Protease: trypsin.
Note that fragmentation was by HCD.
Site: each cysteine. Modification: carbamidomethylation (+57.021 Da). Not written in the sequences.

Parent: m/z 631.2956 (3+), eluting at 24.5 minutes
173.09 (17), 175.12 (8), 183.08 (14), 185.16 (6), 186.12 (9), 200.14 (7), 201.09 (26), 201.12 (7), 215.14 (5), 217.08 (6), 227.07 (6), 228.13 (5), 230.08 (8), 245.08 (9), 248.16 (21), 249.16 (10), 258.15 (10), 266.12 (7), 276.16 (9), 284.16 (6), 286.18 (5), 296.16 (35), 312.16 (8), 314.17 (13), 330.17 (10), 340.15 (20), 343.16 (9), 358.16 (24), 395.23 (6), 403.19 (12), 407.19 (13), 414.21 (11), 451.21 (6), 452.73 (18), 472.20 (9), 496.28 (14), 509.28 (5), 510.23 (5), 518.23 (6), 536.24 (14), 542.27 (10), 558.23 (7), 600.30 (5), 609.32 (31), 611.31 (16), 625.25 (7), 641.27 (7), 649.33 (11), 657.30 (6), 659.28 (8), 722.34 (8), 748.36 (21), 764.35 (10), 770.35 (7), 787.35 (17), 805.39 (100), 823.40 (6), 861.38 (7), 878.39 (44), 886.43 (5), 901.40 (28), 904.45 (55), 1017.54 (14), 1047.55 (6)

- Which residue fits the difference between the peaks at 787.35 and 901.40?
  The observed gap, 114.05, agrees with the residue mass of asparagine (N), 114.04.

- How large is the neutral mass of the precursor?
  1890.865 Da, from (m/z − 1.00728) × 3.

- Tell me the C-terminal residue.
  Residue: lysine (K).

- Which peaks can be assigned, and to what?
  276.16 is y2; 407.19 is y3; 536.24 is y4; 649.33 is y5; 764.35 is y6; 878.39 is y7; 414.21 is b3; 542.27 is b4; 787.35 is b6; 901.40 is b7; 451.21 is b7++; 258.15 is y2-H2O; 518.23 is y4-H2O; 861.38 is y7-NH3; 249.16 is a2; 340.15 is DIE-H2O internal; 343.16 is IND internal; 358.16 is DIE internal; 472.20 is NDIE internal

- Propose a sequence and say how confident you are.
  * YIHQMNNINDIEMEK, 99%